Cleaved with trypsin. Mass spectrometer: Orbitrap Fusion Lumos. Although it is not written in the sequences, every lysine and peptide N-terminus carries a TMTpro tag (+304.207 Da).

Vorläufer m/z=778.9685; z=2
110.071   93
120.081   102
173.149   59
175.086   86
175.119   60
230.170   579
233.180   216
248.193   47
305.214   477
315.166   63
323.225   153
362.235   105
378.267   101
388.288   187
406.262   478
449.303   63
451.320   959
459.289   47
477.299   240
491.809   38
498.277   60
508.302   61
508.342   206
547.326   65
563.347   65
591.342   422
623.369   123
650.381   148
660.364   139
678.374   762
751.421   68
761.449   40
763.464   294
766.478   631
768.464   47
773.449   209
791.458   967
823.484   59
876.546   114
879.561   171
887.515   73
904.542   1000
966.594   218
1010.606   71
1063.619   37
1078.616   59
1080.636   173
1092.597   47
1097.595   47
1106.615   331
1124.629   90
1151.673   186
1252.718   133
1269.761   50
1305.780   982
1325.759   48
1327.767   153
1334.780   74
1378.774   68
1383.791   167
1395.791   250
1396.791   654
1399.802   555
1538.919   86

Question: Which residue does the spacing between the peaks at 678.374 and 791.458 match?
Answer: The observed gap, 113.084, agrees with the residue mass of leucine or isoleucine (L/I), 113.084.

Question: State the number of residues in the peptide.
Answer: Peptide length = 8 residues.

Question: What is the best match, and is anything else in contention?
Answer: TANSLLW(+15.99)K
Confidence: very likely, 90%
Runners-up: nothing close

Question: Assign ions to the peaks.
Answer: y1 +K 451.320; y3 +LW(+15.99) 766.478; y4 +L 879.561; y5 +S 966.594; y6 +N 1080.636; y7 +A 1151.673; b1 +T 406.262; b2 +A 477.299; b3 +N 591.342; b4 +S 678.374; b5 +L 791.458; b6 +L 904.542; b7 +W(+15.99) 1106.615; y6-NH3 1063.619; b2-H2O 459.289; b4-H2O 660.364; b5-H2O 773.449; b6-NH3 887.515; a1 378.267; a2 449.303; a3 563.347; a4 650.381; a5 763.464; a6 876.546; a7 1078.616; internal-NSL 315.166; tag ion 305.214

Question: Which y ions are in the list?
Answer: y1, y3, y4, y5, y6 and y7.